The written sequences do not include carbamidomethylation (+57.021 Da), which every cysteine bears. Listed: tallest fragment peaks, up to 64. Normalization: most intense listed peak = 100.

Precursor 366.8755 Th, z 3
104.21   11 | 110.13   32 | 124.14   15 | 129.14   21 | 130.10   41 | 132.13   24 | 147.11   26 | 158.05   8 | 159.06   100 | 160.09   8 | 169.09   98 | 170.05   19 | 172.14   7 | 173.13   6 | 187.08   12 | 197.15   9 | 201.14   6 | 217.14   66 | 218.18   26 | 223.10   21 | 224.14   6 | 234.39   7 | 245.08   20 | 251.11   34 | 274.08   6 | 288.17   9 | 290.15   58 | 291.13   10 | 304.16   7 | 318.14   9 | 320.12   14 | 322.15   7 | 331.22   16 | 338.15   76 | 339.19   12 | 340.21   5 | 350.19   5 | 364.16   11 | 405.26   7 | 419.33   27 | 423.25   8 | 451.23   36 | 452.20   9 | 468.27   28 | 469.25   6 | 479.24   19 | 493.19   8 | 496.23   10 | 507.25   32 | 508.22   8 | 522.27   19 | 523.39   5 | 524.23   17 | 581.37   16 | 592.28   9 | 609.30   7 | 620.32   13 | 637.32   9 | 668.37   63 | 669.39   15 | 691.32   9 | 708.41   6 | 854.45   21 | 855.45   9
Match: IMWSLHIAK
Confidence: near certain
PTMs: none
Error: -0.8 ppm
Intensity explained: 39%
Bond coverage: 8 of 8
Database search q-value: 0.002
Protein: Nebulin (NEB, P20929)
Organism: Homo sapiens
Order taken from the database: none
Fragment annotation:
104.21   11 "none" | 110.13   32 "Imm-H" | 124.14   15 "none" | 129.14   21 "none" | 130.10   41 "y(1)-NH3+" | 132.13   24 "none" | 147.11   26 "y(1)+" | 158.05   8 "none" | 159.06   100 "Imm-W" | 160.09   8 "none" | 169.09   98 "none" | 170.05   19 "none" | 172.14   7 "none" | 173.13   6 "none" | 187.08   12 "none" | 197.15   9 "none" | 201.14   6 "y(2)-NH3+" | 217.14   66 "a(2)+" | 218.18   26 "y(2)+" | 223.10   21 "none" | 224.14   6 "none" | 234.39   7 "none" | 245.08   20 "b(2)+" | 251.11   34 "none" | 274.08   6 "none" | 288.17   9 "none" | 290.15   58 "none" | 291.13   10 "none" | 304.16   7 "none" | 318.14   9 "none" | 320.12   14 "none" | 322.15   7 "none" | 331.22   16 "y(3)+" | 338.15   76 "none" | 339.19   12 "none" | 340.21   5 "none" | 350.19   5 "none" | 364.16   11 "none" | 405.26   7 "none" | 419.33   27 "none" | 423.25   8 "none" | 451.23   36 "none" | 452.20   9 "none" | 468.27   28 "y(4)+" | 469.25   6 "y(4)+ isotope" | 479.24   19 "none" | 493.19   8 "y(8)++" | 496.23   10 "none" | 507.25   32 "none" | 508.22   8 "none" | 522.27   19 "none" | 523.39   5 "none" | 524.23   17 "none" | 581.37   16 "y(5)+" | 592.28   9 "none" | 609.30   7 "none" | 620.32   13 "none" | 637.32   9 "none" | 668.37   63 "y(6)+" | 669.39   15 "y(6)+ isotope" | 691.32   9 "none" | 708.41   6 "none" | 854.45   21 "y(7)+" | 855.45   9 "y(7)+ isotope"

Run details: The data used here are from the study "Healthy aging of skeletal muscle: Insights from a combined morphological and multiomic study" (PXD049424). The specimen is from Homo sapiens. Label-free proteomic profiling of healthy human skeletal muscle biopsies from two groups, to describe molecular differences in muscle under physiological conditions. The proteomes of the two groups were compared as part of a combined morphological, transcriptomic and proteomic study. Peptides were produced with trypsin as the protease. Mass spectrometer: Orbitrap Fusion Lumos. Fragmentation method: HCD. Fragment tolerance: 0.5 m/z.